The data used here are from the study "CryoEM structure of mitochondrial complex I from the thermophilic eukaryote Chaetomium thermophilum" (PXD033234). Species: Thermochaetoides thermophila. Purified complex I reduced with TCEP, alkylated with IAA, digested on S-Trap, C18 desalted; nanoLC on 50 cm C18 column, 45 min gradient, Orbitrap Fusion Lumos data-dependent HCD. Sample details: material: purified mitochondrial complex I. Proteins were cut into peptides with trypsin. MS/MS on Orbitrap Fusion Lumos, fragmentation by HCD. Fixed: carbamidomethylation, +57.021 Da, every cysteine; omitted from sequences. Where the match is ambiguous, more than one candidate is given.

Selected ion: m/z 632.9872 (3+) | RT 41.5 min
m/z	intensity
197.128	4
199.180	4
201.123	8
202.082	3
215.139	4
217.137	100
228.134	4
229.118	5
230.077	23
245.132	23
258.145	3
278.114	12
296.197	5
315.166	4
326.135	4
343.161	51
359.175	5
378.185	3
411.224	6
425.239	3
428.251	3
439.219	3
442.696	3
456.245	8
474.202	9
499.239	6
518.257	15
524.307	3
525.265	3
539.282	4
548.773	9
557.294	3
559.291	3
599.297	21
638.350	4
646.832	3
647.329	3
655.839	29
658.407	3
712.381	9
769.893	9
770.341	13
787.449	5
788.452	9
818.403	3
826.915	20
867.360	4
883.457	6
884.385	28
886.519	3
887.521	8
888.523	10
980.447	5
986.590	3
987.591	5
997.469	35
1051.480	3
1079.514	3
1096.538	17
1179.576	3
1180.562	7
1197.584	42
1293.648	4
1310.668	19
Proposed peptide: MLNDIITVINHDGANEK
Certainty: 99%
PTMs: none | Mass error: -0.7 ppm | Explained intensity: 83% | Bonds covered: 11 of 16 | Measured neutral mass: 1895.940 Da
Peak annotations: a2 217.137, int. LND 343.161, y11 1197.584, y9 997.469, y12 2+ 655.839, y8 884.385, b2 245.132, int. ND 230.077, y11 2+ 599.297, y15 2+ 826.915, y12 1310.668, y10 1096.538, y5 518.257, y7 770.341, y14 2+ 769.893, y10 2+ 548.773, y13 2+ 712.381, b4 474.202, int. LNDI 456.245, int. TV 201.123, y11-NH3 1180.562, y9 2+ 499.239, y16 2+ 883.457, y9-NH3 980.447, int. DI 229.118, b3 359.175, int. IT 215.139, int. LN 228.134, int. IT-H2O 197.128, y8-NH3 867.360, y12-NH3 1293.648, int. TVIN 428.251, y11-H2O 1179.576, y15-NH3 2+ 818.403, y8 2+ 442.696, int. ND-CO 202.082, y12-NH3 2+ 647.329, y12-H2O 2+ 646.832, y2-H2O 258.145, y10-NH3 1079.514